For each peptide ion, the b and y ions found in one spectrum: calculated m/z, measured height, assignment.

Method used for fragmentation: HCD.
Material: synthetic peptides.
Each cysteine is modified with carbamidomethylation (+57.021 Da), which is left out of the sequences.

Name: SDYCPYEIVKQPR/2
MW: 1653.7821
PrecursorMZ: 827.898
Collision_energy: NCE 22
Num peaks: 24
175.119 2 y1
203.066 3 b2
272.172 28 y2
366.130 21 b3
400.230 27 y3
526.160 26 b4
528.325 17 y4
565.322 54 y9^2+
623.213 1 b5
627.394 23 y5
645.337 43 y10^2+
726.869 100 y11^2+
740.478 18 y6
784.382 3 y12^2+
786.276 3 b6
869.520 12 y7
915.319 7 b7
1028.403 9 b8
1032.584 7 y8
1127.471 6 b9
1129.636 96 y9
1255.566 3 b10
1289.667 5 y10
1383.625 10 b11

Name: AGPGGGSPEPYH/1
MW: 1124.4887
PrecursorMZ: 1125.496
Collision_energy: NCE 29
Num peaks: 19
156.077 27 y1
283.140 1 b4
319.140 6 y2
340.162 3 b5
397.183 4 b6
416.193 100 y3
484.215 17 b7
545.235 5 y4
581.268 4 b8
642.288 95 y5
710.310 53 b9
729.320 16 y6
786.342 10 y7
807.363 3 b10
843.363 12 y8
900.385 8 y9
970.427 32 b11
997.437 47 y10
1054.459 11 y11

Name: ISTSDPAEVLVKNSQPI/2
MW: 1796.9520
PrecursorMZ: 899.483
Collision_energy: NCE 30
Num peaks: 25
132.102 1 y1
201.123 7 b2
229.155 100 y2
302.171 1 b3
504.230 11 b5
558.288 2 y5
647.872 3 y12^2+
672.320 2 b7
686.383 14 y6
721.380 1 b14^2+
785.452 9 y7
801.362 5 b8
898.536 10 y8
900.431 18 b9
997.604 6 y9
1013.515 3 b10
1112.583 3 b11
1126.647 3 y10
1197.684 1 y11
1294.737 16 y12
1354.721 1 b13
1409.763 1 y13
1441.753 1 b14
1496.796 1 y14
1569.812 4 b15

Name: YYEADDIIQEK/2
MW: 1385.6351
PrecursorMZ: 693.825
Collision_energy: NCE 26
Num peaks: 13
147.113 11 y1
276.155 8 y2
327.134 61 b2
404.214 13 y3
456.177 26 b3
517.298 19 y4
612.293 10 y10^2+
630.382 9 y5
745.409 17 y6
860.436 38 y7
931.473 69 y8
1060.516 100 y9
1223.579 15 y10

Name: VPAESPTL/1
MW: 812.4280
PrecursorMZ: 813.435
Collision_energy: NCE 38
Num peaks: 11
132.102 4 y1
197.128 62 b2
233.150 52 y2
268.166 38 b3
330.202 100 y3
397.208 41 b4
417.234 22 y4
484.240 21 b5
581.293 2 b6
682.341 1 b7
714.367 12 y7

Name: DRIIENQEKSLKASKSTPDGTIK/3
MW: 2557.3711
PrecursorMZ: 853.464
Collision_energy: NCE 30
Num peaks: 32
147.113 62 y1
260.197 23 y2
272.135 14 b2
418.266 100 y4
498.303 22 b4
607.312 71 b10^2+
616.846 26 y12^2+
627.346 33 b5
630.346 64 y6
663.854 51 b11^2+
673.388 13 y13^2+
716.904 20 y14^2+
727.902 88 b12^2+
731.393 22 y7
741.389 17 b6
763.420 70 b13^2+
780.951 26 y15^2+
806.936 49 b14^2+
818.425 55 y8
869.448 31 b7
870.984 77 b15^2+
914.500 22 b16^2+
946.520 24 y9
965.024 33 b17^2+
998.490 55 b8
1033.552 57 y10
1071.063 53 b19^2+
1104.589 86 y11
1126.585 30 b9
1150.098 24 b21^2+
1213.617 14 b10
1232.684 16 y12

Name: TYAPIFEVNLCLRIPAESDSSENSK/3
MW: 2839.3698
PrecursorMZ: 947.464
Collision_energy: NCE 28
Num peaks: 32
147.113 4 y1
234.145 8 y2
265.118 87 b2
336.155 30 b3
348.188 10 y3
433.208 6 b4
477.230 4 y4
546.292 2 b5
564.262 5 y5
575.747 7 y11^2+
651.294 22 y6
693.361 2 b6
710.339 6 y13^2+
766.881 6 y14^2+
789.411 2 b13^2+
846.896 16 y15^2+
853.353 9 y8
903.439 11 y16^2+
960.460 42 y17^2+
982.396 4 y9
1009.994 40 y18^2+
1053.433 4 y10
1074.516 43 y19^2+
1139.065 5 b20^2+
1148.050 100 y20^2+
1150.486 34 y11
1204.592 24 y21^2+
1253.118 88 y22^2+
1288.637 26 y23^2+
1419.671 2 y13
1532.755 2 y14
1692.786 3 y15

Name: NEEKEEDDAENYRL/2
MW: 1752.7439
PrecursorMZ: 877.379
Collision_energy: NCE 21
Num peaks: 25
244.093 28 b2
288.203 14 y2
373.135 32 b3
451.266 10 y3
501.230 14 b4
565.309 23 y4
630.273 26 b5
691.315 40 y11^2+
694.352 12 y5
755.836 100 y12^2+
759.316 18 b6
765.389 56 y6
811.832 46 b13^2+
820.358 12 y13^2+
874.342 63 b7
880.416 74 y7
989.369 40 b8
995.443 23 y8
1060.406 8 b9
1124.485 29 y9
1189.449 12 b10
1253.528 43 y10
1381.623 16 y11
1466.555 6 b12
1510.666 6 y12

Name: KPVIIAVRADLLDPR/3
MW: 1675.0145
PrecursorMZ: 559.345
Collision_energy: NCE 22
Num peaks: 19
175.119 1 y1
226.155 1 b2
272.172 65 y2
325.223 1 b3
438.307 1 b4
439.303 1 b8^2+
532.335 1 b10^2+
551.392 1 b5
563.322 1 y10^2+
588.877 1 b11^2+
613.367 1 y5
619.864 1 y11^2+
622.429 1 b6
645.419 1 b12^2+
676.406 1 y12^2+
702.932 100 b13^2+
721.497 1 b7
725.941 1 y13^2+
774.467 3 y14^2+